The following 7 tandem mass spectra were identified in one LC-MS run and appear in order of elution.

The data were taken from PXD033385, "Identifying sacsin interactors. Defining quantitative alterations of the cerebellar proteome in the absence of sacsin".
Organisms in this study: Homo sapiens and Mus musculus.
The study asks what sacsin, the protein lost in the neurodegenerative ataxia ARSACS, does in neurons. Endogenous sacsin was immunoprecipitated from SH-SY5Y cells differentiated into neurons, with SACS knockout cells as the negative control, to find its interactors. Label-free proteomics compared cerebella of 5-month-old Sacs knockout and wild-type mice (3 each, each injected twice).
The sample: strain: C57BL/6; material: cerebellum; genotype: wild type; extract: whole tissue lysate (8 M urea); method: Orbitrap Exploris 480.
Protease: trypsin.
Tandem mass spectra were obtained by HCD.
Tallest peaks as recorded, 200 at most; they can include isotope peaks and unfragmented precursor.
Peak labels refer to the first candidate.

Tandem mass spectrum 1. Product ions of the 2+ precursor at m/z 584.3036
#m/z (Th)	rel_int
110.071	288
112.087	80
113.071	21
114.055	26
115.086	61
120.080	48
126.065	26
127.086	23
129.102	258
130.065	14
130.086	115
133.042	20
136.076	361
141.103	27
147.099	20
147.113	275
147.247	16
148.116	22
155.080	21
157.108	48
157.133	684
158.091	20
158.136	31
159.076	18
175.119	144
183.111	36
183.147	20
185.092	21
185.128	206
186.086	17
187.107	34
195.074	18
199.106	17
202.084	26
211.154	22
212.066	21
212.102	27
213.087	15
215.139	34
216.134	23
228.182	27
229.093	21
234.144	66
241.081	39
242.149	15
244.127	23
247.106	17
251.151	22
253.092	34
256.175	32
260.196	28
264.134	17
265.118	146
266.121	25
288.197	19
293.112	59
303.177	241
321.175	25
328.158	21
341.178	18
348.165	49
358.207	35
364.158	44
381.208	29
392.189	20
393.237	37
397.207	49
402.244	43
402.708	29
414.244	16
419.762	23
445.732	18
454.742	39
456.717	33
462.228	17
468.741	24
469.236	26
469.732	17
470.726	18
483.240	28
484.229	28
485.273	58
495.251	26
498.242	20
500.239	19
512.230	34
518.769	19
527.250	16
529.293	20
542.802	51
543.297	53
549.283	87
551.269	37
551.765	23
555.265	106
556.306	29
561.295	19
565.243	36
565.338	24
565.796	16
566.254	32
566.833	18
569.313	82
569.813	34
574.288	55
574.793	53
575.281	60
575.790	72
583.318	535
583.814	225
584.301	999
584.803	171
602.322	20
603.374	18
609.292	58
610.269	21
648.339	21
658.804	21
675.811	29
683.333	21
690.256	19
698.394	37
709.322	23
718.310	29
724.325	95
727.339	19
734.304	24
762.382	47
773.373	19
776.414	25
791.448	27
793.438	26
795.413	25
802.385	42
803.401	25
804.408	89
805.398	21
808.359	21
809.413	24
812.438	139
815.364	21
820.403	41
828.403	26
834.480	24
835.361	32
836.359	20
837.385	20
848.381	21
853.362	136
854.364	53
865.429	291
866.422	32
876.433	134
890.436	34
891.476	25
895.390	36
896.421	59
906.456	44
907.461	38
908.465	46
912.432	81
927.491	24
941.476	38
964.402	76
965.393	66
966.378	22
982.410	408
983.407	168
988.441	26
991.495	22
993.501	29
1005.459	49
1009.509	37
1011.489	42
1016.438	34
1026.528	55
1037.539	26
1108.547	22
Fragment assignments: 175.119 is y1, 303.177 is y2, 815.364 is y6, 912.432 is y7, 456.717 is y7++, 1011.489 is y8, 256.175 is b2, 865.429 is b7, 993.501 is b8, 157.108 is y1-H2O, 158.091 is y1-NH3, 895.390 is y7-NH3, 228.182 is a2, 575.790 is p-NH3++, 584.301 is p++, 112.087 is R-NH3 immonium, 584.803 is p++ 13C
Candidates: {"RVPPWNDQR": "85%", "anything else": "15%"}
Neutral mass: 1166.593 Da

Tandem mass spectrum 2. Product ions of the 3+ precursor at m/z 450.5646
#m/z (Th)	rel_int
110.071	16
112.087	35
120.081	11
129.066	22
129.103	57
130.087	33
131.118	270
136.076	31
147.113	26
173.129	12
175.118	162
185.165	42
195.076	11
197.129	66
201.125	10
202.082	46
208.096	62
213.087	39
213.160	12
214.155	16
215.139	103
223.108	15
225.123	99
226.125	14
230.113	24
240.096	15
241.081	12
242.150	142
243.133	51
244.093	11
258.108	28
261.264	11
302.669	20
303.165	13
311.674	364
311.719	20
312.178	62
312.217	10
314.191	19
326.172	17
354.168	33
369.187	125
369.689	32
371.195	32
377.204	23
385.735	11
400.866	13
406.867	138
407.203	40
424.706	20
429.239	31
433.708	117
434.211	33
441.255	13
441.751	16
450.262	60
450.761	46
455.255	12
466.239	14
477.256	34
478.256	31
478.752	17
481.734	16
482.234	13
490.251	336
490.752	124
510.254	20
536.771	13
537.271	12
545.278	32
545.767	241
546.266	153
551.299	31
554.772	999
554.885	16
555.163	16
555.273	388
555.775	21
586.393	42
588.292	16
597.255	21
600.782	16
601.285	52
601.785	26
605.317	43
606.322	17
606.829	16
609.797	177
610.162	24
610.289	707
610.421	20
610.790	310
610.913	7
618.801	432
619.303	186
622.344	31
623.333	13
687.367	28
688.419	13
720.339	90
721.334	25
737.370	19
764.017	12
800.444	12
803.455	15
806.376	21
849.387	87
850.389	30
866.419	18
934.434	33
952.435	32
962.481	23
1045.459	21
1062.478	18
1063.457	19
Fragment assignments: 175.118 is y1, 622.344 is y4, 311.674 is y4++, 737.370 is y5, 369.187 is y5++, 866.419 is y6, 433.708 is y6++, 490.251 is y7++, 554.772 is y8++, 618.801 is y9++, 242.150 is b2, 371.195 is b3, 588.292 is b9++, 314.191 is y2-NH3, 477.256 is y3-NH3, 605.317 is y4-NH3, 303.165 is y4-NH3++, 720.339 is y5-NH3, 849.387 is y6-NH3, 424.706 is y6-H2O++, 962.481 is y7-NH3, 481.734 is y7-NH3++, 545.767 is y8-H2O++, 609.797 is y9-H2O++, 610.289 is y9-NH3++, 225.123 is b2-NH3, 354.168 is b3-NH3, 214.155 is a2, 215.139 is int. EL-CO, 230.113 is int. QE-CO, 240.096 is int. QE-H2O, 243.133 is int. EL, 244.093 is int. DQ, 258.108 is int. QE, 112.087 is R-NH3 immonium, 136.076 is Y immonium, 226.125 is b2-NH3 13C, 312.178 is y4++ 13C, 369.689 is y5++ 13C, 434.211 is y6++ 13C, 482.234 is y7-NH3++ 13C, 490.752 is y7++ 13C, 546.266 is y8-H2O++ 13C, 555.273 is y8++ 13C, 555.775 is y8++ 13C2, 606.322 is y4-NH3 13C, 610.790 is y9-NH3++ 13C, 619.303 is y9++ 13C, 850.389 is y6-NH3 13C
Candidates: {"LQELEDQYRR": "99%"}
Neutral mass: 1348.672 Da

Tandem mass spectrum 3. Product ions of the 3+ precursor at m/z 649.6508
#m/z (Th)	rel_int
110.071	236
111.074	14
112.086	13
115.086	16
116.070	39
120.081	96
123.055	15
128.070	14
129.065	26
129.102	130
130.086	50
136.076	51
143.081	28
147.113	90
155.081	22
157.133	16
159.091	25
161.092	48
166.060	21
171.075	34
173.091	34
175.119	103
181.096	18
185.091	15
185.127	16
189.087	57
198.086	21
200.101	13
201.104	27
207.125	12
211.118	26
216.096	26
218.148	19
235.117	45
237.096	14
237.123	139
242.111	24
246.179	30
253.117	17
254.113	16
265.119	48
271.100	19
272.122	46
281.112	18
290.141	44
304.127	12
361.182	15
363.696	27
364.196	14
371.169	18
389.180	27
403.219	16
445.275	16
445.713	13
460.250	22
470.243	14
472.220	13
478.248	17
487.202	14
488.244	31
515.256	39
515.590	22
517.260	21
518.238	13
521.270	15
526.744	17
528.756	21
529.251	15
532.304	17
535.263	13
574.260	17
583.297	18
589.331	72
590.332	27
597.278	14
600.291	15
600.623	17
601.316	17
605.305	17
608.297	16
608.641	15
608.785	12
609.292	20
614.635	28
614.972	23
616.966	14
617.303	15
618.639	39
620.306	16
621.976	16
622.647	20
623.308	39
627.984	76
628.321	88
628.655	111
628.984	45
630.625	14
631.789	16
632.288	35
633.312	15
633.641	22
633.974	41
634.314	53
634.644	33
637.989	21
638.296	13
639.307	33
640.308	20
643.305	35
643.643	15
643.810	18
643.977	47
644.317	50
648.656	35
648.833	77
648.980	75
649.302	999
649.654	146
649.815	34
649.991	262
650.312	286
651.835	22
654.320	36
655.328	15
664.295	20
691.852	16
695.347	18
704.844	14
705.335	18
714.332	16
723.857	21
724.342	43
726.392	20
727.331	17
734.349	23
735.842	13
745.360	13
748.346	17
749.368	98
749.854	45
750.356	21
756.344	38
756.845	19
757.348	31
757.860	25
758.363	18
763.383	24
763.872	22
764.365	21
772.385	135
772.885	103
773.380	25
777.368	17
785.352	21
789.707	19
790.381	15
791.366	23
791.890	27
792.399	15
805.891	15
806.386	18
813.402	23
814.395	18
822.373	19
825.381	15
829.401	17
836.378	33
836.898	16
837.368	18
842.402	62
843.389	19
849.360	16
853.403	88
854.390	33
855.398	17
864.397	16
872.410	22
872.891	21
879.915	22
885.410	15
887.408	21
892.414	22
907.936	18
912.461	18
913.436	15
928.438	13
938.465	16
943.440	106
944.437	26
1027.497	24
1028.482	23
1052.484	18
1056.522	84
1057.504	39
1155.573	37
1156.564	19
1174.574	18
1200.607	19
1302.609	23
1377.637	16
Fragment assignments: 147.113 is y1, 218.148 is y2, 654.320 is y6, 842.402 is y8, 943.440 is y9, 472.220 is y9++, 1056.522 is y10, 528.756 is y10++, 1155.573 is y11, 651.835 is y12++, 695.347 is y13++, 723.857 is y14++, 772.385 is y15++, 829.401 is y16++, 879.915 is y17++, 189.087 is b2, 129.102 is y1-H2O, 130.086 is y1-NH3, 825.381 is y8-NH3, 763.383 is y15-H2O++, 171.075 is b2-H2O, 272.122 is b3-H2O, 763.872 is b15-H2O++, 892.414 is b18-NH3++, 161.092 is a2, 643.977 is p-NH3+++, 242.111 is int. PGS, 389.180 is int. PGSF, 110.071 is H immonium, 120.081 is F immonium, 111.074 is H immonium 13C, 644.317 is p-NH3+++ 13C, 655.328 is y6 13C, 772.885 is y15++ 13C, 944.437 is y9 13C
Candidates: {"STTNPGSFVLTGMHNGQAK": "99%"}
Neutral mass: 1945.931 Da

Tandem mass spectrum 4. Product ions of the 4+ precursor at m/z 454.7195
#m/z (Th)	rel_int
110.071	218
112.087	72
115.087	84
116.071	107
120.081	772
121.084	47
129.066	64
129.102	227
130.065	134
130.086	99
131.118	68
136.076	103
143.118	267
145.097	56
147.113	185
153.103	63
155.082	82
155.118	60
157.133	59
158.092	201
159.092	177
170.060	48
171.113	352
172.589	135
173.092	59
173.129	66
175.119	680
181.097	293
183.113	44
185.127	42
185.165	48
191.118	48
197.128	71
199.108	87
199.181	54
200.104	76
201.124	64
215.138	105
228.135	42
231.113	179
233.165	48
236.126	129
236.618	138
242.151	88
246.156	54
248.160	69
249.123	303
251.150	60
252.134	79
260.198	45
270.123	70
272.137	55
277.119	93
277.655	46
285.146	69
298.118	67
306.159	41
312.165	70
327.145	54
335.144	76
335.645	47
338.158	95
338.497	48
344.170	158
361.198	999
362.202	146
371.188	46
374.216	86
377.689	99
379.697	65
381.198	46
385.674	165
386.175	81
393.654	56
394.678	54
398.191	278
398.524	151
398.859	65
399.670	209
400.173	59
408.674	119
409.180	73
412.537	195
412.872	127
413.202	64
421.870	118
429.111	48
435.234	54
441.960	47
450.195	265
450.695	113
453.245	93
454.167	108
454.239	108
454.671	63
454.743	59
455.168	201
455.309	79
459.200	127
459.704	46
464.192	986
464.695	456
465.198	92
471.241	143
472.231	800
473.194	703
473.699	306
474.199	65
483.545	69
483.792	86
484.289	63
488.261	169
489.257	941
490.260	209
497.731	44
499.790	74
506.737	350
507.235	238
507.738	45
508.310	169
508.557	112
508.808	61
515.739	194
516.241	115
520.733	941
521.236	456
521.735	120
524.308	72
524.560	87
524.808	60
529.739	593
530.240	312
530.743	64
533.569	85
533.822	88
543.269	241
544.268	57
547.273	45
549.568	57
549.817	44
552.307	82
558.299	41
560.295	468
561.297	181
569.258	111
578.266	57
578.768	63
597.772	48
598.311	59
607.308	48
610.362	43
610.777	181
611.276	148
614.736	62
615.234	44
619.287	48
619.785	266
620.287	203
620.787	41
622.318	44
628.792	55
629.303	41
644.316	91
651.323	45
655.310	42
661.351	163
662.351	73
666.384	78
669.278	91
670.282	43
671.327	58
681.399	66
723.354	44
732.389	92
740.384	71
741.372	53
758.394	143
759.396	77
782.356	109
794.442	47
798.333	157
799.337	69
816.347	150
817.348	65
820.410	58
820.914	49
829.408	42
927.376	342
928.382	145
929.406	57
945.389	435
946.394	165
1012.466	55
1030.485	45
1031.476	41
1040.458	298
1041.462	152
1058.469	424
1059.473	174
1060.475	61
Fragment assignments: 175.119 is y1, 361.198 is y2, 489.257 is y3, 560.295 is y4, 758.394 is y6, 379.697 is y6++, 277.119 is b2, 816.347 is b6, 408.674 is b6++, 945.389 is b7, 473.194 is b7++, 1058.469 is b8, 529.739 is b8++, 578.266 is b9++, 628.792 is b10++, 158.092 is y1-NH3, 344.170 is y2-NH3, 172.589 is y2-NH3++, 472.231 is y3-NH3, 236.618 is y3-NH3++, 543.269 is y4-NH3, 272.137 is y4-NH3++, 644.316 is y5-NH3, 740.384 is y6-H2O, 741.372 is y6-NH3, 371.188 is y6-NH3++, 798.333 is b6-H2O, 399.670 is b6-H2O++, 927.376 is b7-H2O, 464.192 is b7-H2O++, 1040.458 is b8-H2O, 520.733 is b8-H2O++, 569.258 is b9-H2O++, 619.785 is b10-H2O++, 655.310 is b11-H2O++, 249.123 is a2, 145.097 is int. TA-CO, 155.082 is int. TA-H2O, 171.113 is int. PT-CO, 173.092 is int. TA, 181.097 is int. PT-H2O, 199.108 is int. PT, 200.104 is int. AQ, 110.071 is H immonium, 112.087 is R-NH3 immonium, 120.081 is F immonium, 159.092 is W immonium, 121.084 is F immonium 13C, 362.202 is y2 13C, 400.173 is b6-H2O++ 13C, 464.695 is b7-H2O++ 13C, 465.198 is b7-H2O++ 13C2, 473.699 is b7++ 13C, 474.199 is b7++ 13C2, 490.260 is y3 13C, 521.236 is b8-H2O++ 13C, 521.735 is b8-H2O++ 13C2, 530.240 is b8++ 13C, 530.743 is b8++ 13C2, 544.268 is y4-NH3 13C, 561.297 is y4 13C, 578.768 is b9++ 13C, 620.287 is b10-H2O++ 13C, 620.787 is b10-H2O++ 13C2, 759.396 is y6 13C, 799.337 is b6-H2O 13C, 817.348 is b6 13C, 928.382 is b7-H2O 13C, 946.394 is b7 13C, 1041.462 is b8-H2O 13C, 1059.473 is b8 13C, 1060.475 is b8 13C2
Candidates: {"EFMDRHEIPTAQWR": "99%"}
Neutral mass: 1814.849 Da

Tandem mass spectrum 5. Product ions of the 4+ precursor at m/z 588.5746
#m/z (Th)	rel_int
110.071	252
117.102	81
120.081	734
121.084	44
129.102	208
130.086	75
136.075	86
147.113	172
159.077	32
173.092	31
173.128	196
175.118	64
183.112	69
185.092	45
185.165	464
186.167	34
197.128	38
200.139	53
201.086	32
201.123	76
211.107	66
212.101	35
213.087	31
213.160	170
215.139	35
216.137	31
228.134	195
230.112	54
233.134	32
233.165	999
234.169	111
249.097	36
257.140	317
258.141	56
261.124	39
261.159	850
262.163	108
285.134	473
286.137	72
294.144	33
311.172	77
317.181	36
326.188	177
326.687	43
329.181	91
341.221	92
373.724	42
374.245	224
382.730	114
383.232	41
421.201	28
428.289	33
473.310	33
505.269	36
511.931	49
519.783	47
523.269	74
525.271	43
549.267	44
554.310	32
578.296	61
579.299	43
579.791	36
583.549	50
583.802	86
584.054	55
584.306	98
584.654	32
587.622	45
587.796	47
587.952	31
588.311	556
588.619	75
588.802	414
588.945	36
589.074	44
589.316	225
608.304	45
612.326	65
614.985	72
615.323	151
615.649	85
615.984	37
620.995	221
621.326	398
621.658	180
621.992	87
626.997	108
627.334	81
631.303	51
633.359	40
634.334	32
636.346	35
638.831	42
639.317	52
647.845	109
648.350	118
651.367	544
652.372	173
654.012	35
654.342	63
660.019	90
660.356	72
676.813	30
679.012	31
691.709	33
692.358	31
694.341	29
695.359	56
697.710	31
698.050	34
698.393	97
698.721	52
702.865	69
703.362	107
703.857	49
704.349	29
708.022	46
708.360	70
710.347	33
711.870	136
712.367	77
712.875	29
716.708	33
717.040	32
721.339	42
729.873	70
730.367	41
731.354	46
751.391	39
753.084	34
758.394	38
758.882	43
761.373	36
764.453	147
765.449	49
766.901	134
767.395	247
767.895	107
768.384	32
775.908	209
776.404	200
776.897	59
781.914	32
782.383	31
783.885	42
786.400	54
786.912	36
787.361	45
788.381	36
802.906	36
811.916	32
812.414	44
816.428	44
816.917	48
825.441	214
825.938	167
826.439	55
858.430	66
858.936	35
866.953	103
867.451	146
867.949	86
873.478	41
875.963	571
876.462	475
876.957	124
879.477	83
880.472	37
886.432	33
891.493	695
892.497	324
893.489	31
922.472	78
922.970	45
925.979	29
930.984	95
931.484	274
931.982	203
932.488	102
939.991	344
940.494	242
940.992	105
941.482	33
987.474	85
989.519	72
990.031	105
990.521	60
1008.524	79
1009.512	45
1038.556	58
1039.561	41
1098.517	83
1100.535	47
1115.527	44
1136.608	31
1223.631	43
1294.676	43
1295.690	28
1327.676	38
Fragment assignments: 147.113 is y1, 554.310 is y5, 651.367 is y6, 326.188 is y6++, 764.453 is y7, 382.730 is y7++, 879.477 is y8, 1008.524 is y9, 1136.608 is y10, 612.326 is y11++, 1294.676 is y12, 647.845 is y12++, 711.870 is y13++, 775.908 is y14++, 825.441 is y15++, 875.963 is y16++, 584.306 is y16+++, 939.991 is y17++, 626.997 is y17+++, 989.519 is y18++, 660.019 is y18+++, 697.710 is y19+++, 261.159 is b2, 374.245 is b3, 473.310 is b4, 129.102 is y1-H2O, 130.086 is y1-NH3, 634.334 is y6-NH3, 702.865 is y13-H2O++, 703.362 is y13-NH3++, 766.901 is y14-H2O++, 767.395 is y14-NH3++, 816.428 is y15-H2O++, 816.917 is y15-NH3++, 866.953 is y16-H2O++, 867.451 is y16-NH3++, 930.984 is y17-H2O++, 931.484 is y17-NH3++, 233.165 is a2, 159.077 is int. AS, 173.128 is int. TV-CO, 183.112 is int. TV-H2O, 185.165 is int. LV-CO, 200.139 is int. VQ-CO, 201.123 is int. TV, 212.101 is int. QT-H2O, 213.160 is int. LV, 228.134 is int. VQ, 230.112 is int. QT, 311.172 is int. VQT-H2O, 329.181 is int. VQT, 110.071 is H immonium, 120.081 is F immonium, 121.084 is F immonium 13C, 186.167 is int. LV-CO 13C, 234.169 is a2 13C, 262.163 is b2 13C, 326.687 is y6++ 13C, 383.232 is y7++ 13C, 627.334 is y17+++ 13C, 648.350 is y12++ 13C, 652.372 is y6 13C, 660.356 is y18+++ 13C, 698.050 is y19+++ 13C, 712.367 is y13++ 13C, 765.449 is y7 13C, 767.895 is y14-NH3++ 13C, 776.404 is y14++ 13C, 825.938 is y15++ 13C, 826.439 is y15++ 13C2, 867.949 is y16-NH3++ 13C, 876.462 is y16++ 13C, 876.957 is y16++ 13C2, 931.982 is y17-NH3++ 13C, 932.488 is y17-NH3++ 13C2, 940.494 is y17++ 13C, 940.992 is y17++ 13C2, 1295.690 is y12 13C
Candidates: {"LFLVQTVQQASKEDIPGRGHK": "99%"}
Neutral mass: 2350.269 Da

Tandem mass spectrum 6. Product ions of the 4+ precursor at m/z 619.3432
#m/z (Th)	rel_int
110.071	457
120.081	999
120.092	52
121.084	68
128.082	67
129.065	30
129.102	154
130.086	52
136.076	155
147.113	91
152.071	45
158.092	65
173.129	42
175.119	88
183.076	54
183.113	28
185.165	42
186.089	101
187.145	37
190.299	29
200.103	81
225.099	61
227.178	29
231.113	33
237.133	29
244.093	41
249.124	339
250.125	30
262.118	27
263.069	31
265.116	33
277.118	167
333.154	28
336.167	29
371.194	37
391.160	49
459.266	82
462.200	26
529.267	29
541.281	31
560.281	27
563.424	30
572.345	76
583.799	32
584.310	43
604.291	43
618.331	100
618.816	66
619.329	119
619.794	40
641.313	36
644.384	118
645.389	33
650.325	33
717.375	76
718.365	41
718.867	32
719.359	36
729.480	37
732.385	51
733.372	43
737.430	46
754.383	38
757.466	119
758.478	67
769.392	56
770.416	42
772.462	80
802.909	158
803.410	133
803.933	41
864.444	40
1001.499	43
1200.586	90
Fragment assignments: 175.119 is y1, 604.291 is y5, 717.375 is y6, 864.444 is y7, 1001.499 is y8, 1200.586 is y10, 650.325 is y11++, 754.383 is y13++, 802.909 is y14++, 644.384 is b5, 757.466 is b6, 737.430 is b13++, 158.092 is y1-NH3, 729.480 is a6, 200.103 is int. AQ, 237.133 is int. HV, 262.118 is int. FN, 110.071 is H immonium, 120.081 is F immonium, 121.084 is F immonium 13C, 645.389 is b5 13C, 803.410 is y14++ 13C
Candidates: {"RILFNLLPAHVAQHFLMSNPR": "99%"}
Neutral mass: 2473.344 Da

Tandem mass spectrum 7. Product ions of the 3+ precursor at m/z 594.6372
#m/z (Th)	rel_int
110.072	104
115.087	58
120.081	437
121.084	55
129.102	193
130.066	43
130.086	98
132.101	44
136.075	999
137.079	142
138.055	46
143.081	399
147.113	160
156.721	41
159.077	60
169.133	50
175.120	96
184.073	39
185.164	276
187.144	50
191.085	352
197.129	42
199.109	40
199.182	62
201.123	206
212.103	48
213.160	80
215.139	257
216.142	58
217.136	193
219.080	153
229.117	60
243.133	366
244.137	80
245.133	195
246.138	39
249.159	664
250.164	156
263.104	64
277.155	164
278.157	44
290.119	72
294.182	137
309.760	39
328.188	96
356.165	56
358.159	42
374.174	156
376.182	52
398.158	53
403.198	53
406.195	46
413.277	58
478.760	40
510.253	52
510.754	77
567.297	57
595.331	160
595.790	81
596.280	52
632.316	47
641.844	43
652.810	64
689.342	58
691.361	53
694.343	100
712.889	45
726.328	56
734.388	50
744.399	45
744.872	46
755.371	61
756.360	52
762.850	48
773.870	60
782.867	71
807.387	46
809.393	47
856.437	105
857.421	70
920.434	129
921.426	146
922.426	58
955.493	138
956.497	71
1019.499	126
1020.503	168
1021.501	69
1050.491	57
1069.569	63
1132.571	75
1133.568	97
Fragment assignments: 147.113 is y1, 294.182 is y2, 691.361 is y5, 920.434 is y7, 1019.499 is y8, 510.253 is y8++, 632.316 is y10++, 277.155 is b2, 406.195 is b3, 744.872 is b12++, 129.102 is y1-H2O, 130.086 is y1-NH3, 856.437 is y7-CH4SO, 809.393 is b13-H2O++, 249.159 is a2, 356.165 is int. ELM-H2O, 374.174 is int. ELM, 110.072 is H immonium, 120.081 is F immonium, 136.075 is Y immonium, 121.084 is F immonium 13C, 137.079 is Y immonium 13C, 250.164 is a2 13C, 278.157 is b2 13C
Candidates: {"YIELMIVNDHLM[Oxidation]FK": "99%"}
Neutral mass: 1780.890 Da